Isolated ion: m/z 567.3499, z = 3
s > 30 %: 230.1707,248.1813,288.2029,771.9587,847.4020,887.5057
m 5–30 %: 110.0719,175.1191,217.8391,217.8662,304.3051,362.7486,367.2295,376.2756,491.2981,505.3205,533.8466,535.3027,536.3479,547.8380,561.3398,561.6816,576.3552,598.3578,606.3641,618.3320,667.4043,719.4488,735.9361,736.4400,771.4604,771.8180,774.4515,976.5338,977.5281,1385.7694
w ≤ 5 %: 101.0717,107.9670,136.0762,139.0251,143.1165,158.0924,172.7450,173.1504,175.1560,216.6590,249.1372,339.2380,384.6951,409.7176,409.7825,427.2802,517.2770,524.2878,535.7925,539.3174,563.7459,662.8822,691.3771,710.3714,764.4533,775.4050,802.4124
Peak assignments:
m/z 376.2756: y1
m/z 505.3205: y2
m/z 606.3641: y3
m/z 719.4488: y4
m/z 976.5338: y6
m/z 667.4043: y7++
m/z 367.2295: b1
m/z 362.7486: b2++
m/z 491.2981: b4++
m/z 547.8380: b5++
m/z 598.3578: b6++
m/z 662.8822: b7++
m/z 539.3174: b5-NH3++
m/z 339.2380: a1
m/z 561.3398: precursor-H2O+++
m/z 561.6816: precursor-NH3+++
m/z 101.0717: immonium Q
m/z 110.0719: immonium H
m/z 230.1707: whole tag
Likeliest peptide: [TMT6plex]-HK[TMT6plex]QELTEK[TMT6plex] (prob. 99%)
Modifications: a TMT 6/10/11-plex tag on the N-terminus, a TMT 6/10/11-plex tag on K2 and a TMT 6/10/11-plex tag on K8 | Elemental formula: C67[13C]12H133N16[15N]3O21 | Precursor mass error: +2.4 ppm | Explained intensity: 29% | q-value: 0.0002 | Protein: Rho-associated protein kinase 2 (Rock2, Q62868)

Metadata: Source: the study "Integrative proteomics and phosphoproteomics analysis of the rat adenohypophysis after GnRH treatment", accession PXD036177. Taxon: Rattus norvegicus. Sample details: material: adenohypophysis; multiplexed conditions: negative control and GnRH (gonadorelin) treated. The peptides come from proteins digested with trypsin. Mass spectrometer: Q Exactive HF. Fragmentation method: HCD.